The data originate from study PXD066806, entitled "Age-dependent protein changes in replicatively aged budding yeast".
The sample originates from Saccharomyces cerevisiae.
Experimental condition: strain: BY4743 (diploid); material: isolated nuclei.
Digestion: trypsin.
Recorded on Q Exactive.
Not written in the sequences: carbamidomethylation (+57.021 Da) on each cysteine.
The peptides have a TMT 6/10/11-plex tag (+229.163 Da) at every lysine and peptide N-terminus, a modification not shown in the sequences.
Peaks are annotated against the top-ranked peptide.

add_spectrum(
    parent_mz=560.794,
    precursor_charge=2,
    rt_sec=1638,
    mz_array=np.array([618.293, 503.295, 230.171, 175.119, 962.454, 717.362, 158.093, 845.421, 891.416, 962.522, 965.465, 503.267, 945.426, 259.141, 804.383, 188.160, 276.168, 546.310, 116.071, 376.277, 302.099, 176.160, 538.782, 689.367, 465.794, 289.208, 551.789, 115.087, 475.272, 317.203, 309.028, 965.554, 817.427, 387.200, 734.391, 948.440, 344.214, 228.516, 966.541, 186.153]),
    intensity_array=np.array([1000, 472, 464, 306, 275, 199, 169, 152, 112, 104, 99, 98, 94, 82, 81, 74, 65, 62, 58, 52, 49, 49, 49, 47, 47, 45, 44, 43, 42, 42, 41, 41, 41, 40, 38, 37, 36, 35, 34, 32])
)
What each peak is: y1 at 175.119, y2 at 276.168, y4 at 503.295, y7 at 804.383, b1 at 317.203, b3 at 503.267, b4 at 618.293, b5 at 717.362, b6 at 845.421, y1-NH3 at 158.093, y2-NH3 at 259.141, y3-NH3 at 387.200, a1 at 289.208, a3 at 475.272, a5 at 689.367, a6 at 817.427, p-H2O++ at 551.789, int(GED) at 302.099, cleaved tag at 230.171
Rank 1: SGEDVQTR
Probability: 99%
Modified residues: only the fixed ones; Elemental formula: C42[13C]4H78N13[15N]O18; Calculated mass: 1119.5723 Da; Intensity explained: 71%; Bonds covered: 6 of 7; Order taken from the database: G2-E3